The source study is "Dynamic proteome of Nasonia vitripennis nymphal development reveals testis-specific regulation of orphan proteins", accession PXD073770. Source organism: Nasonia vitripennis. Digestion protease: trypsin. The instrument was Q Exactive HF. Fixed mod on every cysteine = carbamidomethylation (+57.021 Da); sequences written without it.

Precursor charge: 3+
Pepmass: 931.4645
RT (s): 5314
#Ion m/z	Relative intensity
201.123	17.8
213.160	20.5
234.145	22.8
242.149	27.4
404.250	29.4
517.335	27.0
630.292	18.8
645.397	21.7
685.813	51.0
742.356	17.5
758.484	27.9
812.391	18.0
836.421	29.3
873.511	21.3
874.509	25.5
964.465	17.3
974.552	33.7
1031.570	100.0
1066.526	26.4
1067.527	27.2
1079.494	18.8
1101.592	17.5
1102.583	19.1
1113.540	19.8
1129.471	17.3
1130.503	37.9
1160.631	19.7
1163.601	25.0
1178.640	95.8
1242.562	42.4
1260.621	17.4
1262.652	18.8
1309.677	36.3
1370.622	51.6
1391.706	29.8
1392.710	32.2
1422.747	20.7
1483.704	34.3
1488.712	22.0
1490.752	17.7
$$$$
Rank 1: AGIEDIEVHDYQLMFGTDIQLGLSK
Match confidence: firm
PTMs: none | Elemental formula: C124H194N30O41S | Precursor mass error: -0.8 ppm | Bond coverage: 15 of 24 | Neutral mass: 2791.372 Da
Labelled peaks: 1031.57 [y10], 1178.64 [y11], 1370.62 [b12], 685.81 [b12(2+)], 1242.56 [b11], 1309.68 [y12], 1483.70 [b13], 974.55 [y9], 404.25 [y4], 758.48 [y7], 242.15 [b3], 517.34 [y5], 234.15 [y2], 645.40 [y6], 873.51 [y8], 1160.63 [y11-H2O], 1079.49 [b10], 201.12 [int LS], 742.36 [b13(2+)], 964.47 [b9]